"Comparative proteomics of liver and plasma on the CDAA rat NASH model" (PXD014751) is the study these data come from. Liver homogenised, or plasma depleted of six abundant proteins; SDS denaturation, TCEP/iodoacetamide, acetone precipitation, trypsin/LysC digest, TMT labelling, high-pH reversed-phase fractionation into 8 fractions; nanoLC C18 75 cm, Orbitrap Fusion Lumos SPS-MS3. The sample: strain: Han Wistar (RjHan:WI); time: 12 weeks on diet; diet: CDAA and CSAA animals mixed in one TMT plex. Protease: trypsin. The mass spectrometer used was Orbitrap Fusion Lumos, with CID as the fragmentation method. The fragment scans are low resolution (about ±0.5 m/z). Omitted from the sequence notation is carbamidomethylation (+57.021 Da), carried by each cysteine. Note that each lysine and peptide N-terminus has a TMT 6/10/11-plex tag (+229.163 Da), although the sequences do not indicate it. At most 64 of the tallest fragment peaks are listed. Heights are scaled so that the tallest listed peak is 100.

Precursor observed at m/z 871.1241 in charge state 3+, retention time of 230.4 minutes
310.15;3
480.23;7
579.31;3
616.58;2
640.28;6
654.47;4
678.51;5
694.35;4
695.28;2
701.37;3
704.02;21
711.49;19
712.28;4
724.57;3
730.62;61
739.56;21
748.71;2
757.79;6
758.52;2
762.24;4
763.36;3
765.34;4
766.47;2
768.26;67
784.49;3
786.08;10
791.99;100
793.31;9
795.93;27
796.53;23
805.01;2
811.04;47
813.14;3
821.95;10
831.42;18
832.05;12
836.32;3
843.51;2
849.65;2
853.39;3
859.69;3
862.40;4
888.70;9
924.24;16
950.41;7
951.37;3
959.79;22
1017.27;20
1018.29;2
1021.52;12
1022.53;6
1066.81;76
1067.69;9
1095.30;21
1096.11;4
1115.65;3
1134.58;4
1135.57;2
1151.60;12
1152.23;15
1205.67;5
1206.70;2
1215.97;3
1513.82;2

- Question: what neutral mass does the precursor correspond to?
  2610.350 Da, where the mass equals 3 times (m/z − 1.00728).

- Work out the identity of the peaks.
  310.15 = y3 +AGY, 480.23 = y5 +GL, 579.31 = y6 +V, 694.35 = y7 +D, 765.34 = y8 +A, 836.32 = y9 +A, 950.41 = y10 +N, 1021.52 = y11 +A, 1134.58 = y12 +I, 1205.67 = y13 +A, 849.65 = b3 +FDK, 654.47 = b7^2+, 704.02 = b8^2+ +V, 739.56 = b9^2+ +A, 795.93 = b10^2+ +I, 888.70 = b12^2+ +AN, 924.24 = b13^2+ +A, 959.79 = b14^2+ +A, 1017.27 = b15^2+ +D, 1066.81 = b16^2+ +V, 1095.30 = b17^2+ +G, 1151.60 = b18^2+ +L, 1215.97 = b20^2+ +AG, 730.62 = b9-H2O^2+ or b17^3+, 831.42 = b11^2+ or b3-H2O, 695.28 = y7 M+1, 766.47 = y8 M+1, 951.37 = y10 M+1, 1022.53 = y11 M+1, 1135.57 = y12 M+1, 1206.70 = y13 M+1

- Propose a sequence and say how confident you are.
  FDKEEEAVAIANAADVGLAGY
Match confidence: high

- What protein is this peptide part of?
  Succinate-semialdehyde dehydrogenase, mitochondrial (Aldh5a1, P51650), residues 437 to 457.